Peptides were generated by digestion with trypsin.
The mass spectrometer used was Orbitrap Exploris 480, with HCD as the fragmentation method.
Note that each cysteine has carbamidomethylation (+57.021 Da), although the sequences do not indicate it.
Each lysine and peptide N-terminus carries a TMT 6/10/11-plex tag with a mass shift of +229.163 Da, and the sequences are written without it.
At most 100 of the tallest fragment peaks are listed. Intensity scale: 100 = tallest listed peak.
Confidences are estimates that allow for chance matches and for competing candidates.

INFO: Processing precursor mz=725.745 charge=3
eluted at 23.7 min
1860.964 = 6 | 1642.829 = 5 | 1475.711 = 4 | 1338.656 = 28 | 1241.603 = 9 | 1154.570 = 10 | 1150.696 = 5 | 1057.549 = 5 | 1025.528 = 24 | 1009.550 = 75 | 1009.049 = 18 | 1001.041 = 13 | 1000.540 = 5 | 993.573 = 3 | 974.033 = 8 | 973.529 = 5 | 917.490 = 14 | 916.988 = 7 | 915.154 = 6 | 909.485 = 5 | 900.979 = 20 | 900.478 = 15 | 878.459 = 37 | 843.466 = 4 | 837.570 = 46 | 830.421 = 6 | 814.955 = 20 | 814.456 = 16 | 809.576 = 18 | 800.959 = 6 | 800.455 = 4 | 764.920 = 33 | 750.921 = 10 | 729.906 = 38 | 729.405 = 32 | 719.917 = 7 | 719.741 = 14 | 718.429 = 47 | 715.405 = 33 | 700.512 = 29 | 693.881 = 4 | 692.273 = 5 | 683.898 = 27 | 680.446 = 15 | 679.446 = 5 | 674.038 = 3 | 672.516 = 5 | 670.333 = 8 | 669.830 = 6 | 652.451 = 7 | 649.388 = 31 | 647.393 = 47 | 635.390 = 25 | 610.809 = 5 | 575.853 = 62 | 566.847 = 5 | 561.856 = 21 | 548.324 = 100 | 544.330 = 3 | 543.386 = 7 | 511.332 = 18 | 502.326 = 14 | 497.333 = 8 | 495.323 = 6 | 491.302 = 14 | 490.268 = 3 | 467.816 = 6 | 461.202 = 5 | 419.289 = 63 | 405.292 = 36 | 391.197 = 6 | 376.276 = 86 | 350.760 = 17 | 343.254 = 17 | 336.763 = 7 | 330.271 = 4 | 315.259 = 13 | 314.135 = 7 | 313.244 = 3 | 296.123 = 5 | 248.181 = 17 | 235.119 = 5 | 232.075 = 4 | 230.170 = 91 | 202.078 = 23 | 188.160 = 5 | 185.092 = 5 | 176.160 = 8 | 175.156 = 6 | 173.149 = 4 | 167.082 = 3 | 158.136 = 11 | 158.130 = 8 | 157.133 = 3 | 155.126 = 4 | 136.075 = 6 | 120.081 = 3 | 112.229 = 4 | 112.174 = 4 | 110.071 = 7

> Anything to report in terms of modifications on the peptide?
None to report.

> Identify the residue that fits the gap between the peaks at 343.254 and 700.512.
Here the gap is 357.258, a match for lysine (K) with a TMT 6/10/11-plex tag with its residue mass of 357.258.

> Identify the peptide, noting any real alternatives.
IKHPSEFCAVGDK, 99%

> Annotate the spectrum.
548.32 = y3, 230.17 = tag ion, 376.28 = y1, 419.29 = b3 2+, 575.85 = b6 2+, 647.39 = y4, 718.43 = y5, 837.57 = b3, 729.91 = b8 2+ 13C, 878.46 = y6, 764.92 = b9 2+, 729.41 = b8 2+, 649.39 = b7 2+, 700.51 = b2, 1338.66 = y10, 1025.53 = y7, 814.96 = b10 2+ 13C, 900.98 = b12 2+ 13C, 511.33 = b5 2+, 809.58 = a3, 343.25 = b1, 350.76 = b2 2+, 814.46 = b10 2+, 900.48 = b12 2+, 502.33 = b5-H2O 2+, 491.30 = y2, 719.74 = p-H2O 3+, 917.49 = y12 2+ 13C, 315.26 = a1, 1154.57 = y8, 1241.60 = y9, 670.33 = y10 2+ 13C, 314.14 = internal PSE, 916.99 = y12 2+, 110.07 = immonium H, 467.82 = b4 2+, 669.83 = y10 2+, 495.32 = internal KH, 672.52 = a2, 296.12 = internal PSE-H2O, 235.12 = internal HP, 566.85 = b6-H2O 2+, 185.09 = internal PS, 692.27 = internal PSEFCA, 461.20 = internal PSEF, 1150.70 = b6, 1475.71 = y11, 232.08 = internal CA, 120.08 = immonium F, 167.08 = internal PS-H2O

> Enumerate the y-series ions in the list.
y1, y2, y3, y4, y5, y6, y7, y8, y9, y10, y11 and y12.

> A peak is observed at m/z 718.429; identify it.
m/z 718.429 = y5; the last 5 residues (AVGDK), charge 1+.

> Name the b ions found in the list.
b1, b2, b3, b4, b5, b6, b7, b8, b9, b10 and b12.